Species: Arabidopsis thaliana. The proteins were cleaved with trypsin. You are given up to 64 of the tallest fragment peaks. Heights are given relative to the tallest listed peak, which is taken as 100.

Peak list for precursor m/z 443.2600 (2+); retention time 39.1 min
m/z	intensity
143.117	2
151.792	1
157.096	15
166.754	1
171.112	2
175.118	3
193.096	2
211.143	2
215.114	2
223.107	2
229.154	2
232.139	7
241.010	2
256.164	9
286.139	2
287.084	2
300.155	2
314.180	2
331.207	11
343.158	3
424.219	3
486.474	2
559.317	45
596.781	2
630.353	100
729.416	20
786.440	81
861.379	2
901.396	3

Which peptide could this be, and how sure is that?
VGVADIVGR, 99%

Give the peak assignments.
143.12: int(VA-28), 157.10: b2, 171.11: int(VA), 175.12: y1, 215.11: y2-17, 232.14: y2, 256.16: b3, 286.14: int(VAD), 300.16: int(ADI), 314.18: y3-17, 331.21: y3, 343.16: int(GVAD), 424.22: b5-18, 559.32: y5, 630.35: y6, 729.42: y7, 786.44: y8

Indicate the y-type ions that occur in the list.
y1, y2, y3, y5, y6, y7 and y8.

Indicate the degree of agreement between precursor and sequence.
Calculation gives m/z 443.2613, hence an error of -2.8 ppm.